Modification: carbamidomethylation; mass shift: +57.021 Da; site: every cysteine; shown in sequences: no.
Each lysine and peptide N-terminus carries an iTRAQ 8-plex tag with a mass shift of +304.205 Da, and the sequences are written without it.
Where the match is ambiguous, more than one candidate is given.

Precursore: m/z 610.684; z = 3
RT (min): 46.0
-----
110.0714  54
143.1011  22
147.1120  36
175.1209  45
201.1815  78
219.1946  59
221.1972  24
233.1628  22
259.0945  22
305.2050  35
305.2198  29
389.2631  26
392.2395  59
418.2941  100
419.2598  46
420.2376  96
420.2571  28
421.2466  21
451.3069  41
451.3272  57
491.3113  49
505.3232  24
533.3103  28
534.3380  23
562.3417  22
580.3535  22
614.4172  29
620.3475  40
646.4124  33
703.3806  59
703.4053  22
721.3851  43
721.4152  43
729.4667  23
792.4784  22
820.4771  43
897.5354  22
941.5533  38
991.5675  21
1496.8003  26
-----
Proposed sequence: SVETVLGFIEK
Probability correct: 99%
Mods: only the fixed ones; Chemical formula: C70[13C]14H140N18[15N]2O24; Calculated monoisotopic mass: 1829.0760 Da; Bonds covered: 7 of 10; Source protein: Serine hydrolase domain-containing protein (Ahy_Scaffold1g107520, A0A444WWA6); Protein's organism: Arachis hypogaea; Residues whose order the peaks leave open: G7-I9, E10-K11
Peak assignments:
-----
110.0714  54 n/a
143.1011  22 n/a
147.1120  36 n/a
175.1209  45 n/a
201.1815  78 n/a
219.1946  59 n/a
221.1972  24 n/a
233.1628  22 n/a
259.0945  22 n/a
305.2050  35 n/a
305.2198  29 n/a
389.2631  26 n/a
392.2395  59 b1
418.2941  100 n/a
419.2598  46 n/a
420.2376  96 n/a
420.2571  28 n/a
421.2466  21 n/a
451.3069  41 n/a
451.3272  57 n/a
491.3113  49 b2
505.3232  24 n/a
533.3103  28 n/a
534.3380  23 n/a
562.3417  22 y2-H2O
580.3535  22 y2
614.4172  29 n/a
620.3475  40 b3
646.4124  33 n/a
703.3806  59 b4-H2O
703.4053  22 n/a
721.3851  43 n/a
721.4152  43 b4
729.4667  23 n/a
792.4784  22 a5
820.4771  43 b5
897.5354  22 y5
941.5533  38 n/a
991.5675  21 n/a
1496.8003  26 n/a
-----

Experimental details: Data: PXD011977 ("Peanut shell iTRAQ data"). The analysed material came from Arachis hypogaea. Sample conditions: run type: fraction series; material: shell; extract: high-pH reversed-phase peptide fraction; itraq channels: mixed treatment conditions. Protease for the digest: trypsin. Mass spectrometer used: TripleTOF 5600.